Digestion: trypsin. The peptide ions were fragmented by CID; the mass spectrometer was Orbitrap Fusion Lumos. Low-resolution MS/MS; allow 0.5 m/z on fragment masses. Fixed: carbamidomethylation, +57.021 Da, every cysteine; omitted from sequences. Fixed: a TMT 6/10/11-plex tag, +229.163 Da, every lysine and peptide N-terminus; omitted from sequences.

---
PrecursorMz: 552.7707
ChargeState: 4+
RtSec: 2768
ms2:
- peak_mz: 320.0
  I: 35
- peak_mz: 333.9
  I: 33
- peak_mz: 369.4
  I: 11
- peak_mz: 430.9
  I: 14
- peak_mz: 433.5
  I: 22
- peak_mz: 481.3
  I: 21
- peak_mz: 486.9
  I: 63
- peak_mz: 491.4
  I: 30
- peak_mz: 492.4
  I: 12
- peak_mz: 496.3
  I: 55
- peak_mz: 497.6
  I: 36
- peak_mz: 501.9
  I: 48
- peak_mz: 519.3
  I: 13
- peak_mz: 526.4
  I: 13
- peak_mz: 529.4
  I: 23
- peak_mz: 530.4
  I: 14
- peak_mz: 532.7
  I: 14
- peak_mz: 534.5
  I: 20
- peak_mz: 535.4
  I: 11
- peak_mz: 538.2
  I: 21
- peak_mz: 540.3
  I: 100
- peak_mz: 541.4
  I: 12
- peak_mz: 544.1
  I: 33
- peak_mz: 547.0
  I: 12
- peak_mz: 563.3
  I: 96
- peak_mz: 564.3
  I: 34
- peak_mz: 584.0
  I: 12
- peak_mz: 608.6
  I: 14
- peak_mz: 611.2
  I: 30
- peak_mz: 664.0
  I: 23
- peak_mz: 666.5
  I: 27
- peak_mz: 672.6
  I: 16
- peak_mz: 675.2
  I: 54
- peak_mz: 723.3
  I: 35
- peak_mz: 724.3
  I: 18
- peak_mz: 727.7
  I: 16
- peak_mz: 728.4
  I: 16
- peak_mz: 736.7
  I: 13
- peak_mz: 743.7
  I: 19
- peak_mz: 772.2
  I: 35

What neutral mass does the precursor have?
It comes to 2207.054 Da, via (m/z − 1.00728) × 4.

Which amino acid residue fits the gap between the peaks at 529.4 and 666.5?
gap=137.1; residue=histidine (H); residue mass=137.1

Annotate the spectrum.
  563.3 y4
  723.3 y5
  430.9 y6^2
  608.6 y9^2
  672.6 y10^2
  736.7 y11^2
  491.4 y11^3
  772.2 y12^2
  529.4 b2
  666.5 b3
  333.9 b3^2
  369.4 b4^2
  433.5 b5^2
  497.6 b6^2
  547.0 b7^2
  611.2 b8^2
  675.2 b9^2
  743.7 b10^2
  496.3 b10^3
  564.3 y4+i
  724.3 y5+i

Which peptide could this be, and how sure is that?
WLHAQQVQQHCPMCR (prob. 99%)

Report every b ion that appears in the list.
b2, b3, b4, b5, b6, b7, b8, b9 and b10.

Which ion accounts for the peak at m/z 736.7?
The ion at m/z 736.7 is y11^2, corresponding to the last 11 residues (QQVQQHCPMCR), charge 2+.

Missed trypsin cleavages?
It has none.